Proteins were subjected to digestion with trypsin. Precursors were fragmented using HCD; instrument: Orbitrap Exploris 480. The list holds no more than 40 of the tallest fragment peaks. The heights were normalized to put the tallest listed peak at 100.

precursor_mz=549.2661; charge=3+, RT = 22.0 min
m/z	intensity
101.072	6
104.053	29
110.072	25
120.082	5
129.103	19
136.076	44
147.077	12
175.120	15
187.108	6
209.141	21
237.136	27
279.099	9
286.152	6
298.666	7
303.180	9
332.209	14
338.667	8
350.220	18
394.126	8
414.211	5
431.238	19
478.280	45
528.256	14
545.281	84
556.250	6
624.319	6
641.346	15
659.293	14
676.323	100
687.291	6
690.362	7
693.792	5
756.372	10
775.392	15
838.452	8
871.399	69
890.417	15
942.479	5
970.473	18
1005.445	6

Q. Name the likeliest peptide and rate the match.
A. HVLQYDDVMNQQR
Conf.: 0.99
Alternatives: n/a

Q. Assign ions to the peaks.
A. 101.072 [Q immonium], 104.053 [M immonium], 110.072 [H immonium], 136.076 [Y immonium], 175.120 [y(1)], 209.141 [a(2)], 237.136 [b(2)], 279.099 [internal YD], 286.152 [y(2)-NH3], 303.180 [y(2)], 332.209 [b(3)-H2O], 338.667 [y(5)^2+], 350.220 [b(3)], 394.126 [internal YDD], 414.211 [y(3)-NH3], 431.238 [y(3)], 478.280 [b(4)], 528.256 [y(4)-NH3], 545.281 [y(4)], 624.319 [b(5)-NH3], 641.346 [b(5)], 659.293 [y(5)-NH3], 676.323 [y(5)], 756.372 [b(6)], 775.392 [y(6)], 871.399 [b(7)], 890.417 [y(7)], 942.479 [a(8)], 970.473 [b(8)], 1005.445 [y(8)]

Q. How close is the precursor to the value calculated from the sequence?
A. The calculated m/z equals 549.2632; accordingly, the error equals +5.2 ppm.

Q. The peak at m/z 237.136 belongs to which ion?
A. m/z 237.136 represents b(2), namely the first 2 residues (HV), charge 1+.

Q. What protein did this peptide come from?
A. Protein translocase subunit SecA (secA, A0A6N7ITZ6, Desulfofundulus thermobenzoicus), residues 639 to 651; the same sequence is also encoded elsewhere (other genes: 1).

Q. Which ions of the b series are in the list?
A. b2, b3, b4, b5, b6, b7 and b8.